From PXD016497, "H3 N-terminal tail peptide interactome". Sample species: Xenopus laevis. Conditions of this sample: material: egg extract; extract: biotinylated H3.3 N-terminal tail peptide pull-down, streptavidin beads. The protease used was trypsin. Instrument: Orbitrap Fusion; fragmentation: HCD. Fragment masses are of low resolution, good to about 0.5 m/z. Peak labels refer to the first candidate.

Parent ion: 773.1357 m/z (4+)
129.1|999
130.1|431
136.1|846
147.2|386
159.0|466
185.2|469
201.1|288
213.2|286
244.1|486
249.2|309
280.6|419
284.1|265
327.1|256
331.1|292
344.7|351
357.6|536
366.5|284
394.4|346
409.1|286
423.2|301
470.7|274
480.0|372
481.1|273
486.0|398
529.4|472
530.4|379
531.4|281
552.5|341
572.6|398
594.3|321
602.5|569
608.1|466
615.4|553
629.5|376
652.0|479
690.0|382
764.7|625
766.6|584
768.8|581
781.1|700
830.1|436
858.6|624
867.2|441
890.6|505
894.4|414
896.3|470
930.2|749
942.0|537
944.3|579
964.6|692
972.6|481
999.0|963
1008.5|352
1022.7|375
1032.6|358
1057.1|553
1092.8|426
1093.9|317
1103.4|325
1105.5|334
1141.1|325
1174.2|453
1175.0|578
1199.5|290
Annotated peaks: 147.2 [y_1 +K]; 781.1 [y_14++]; 894.4 [y_16++ +VQ]; 423.2 [b_4]; 280.6 [b_5++ +H]; 366.5 [b_7++ +AT]; 602.5 [b_12++]; 652.0 [b_13++ +V]; 129.1 [y_1-H2O]; 944.3 [y_8 or y_17++]; 768.8 [prec-H2O++++]
Ranked matches:
  HVDAHATLSDGVVVQVMGELSNNGQPMRK 0.99
Modified residues: none
Molecular formula: C129H213N41O43S2
Monoisotopic mass: 3088.5182 Da
Bonds covered: 7 of 28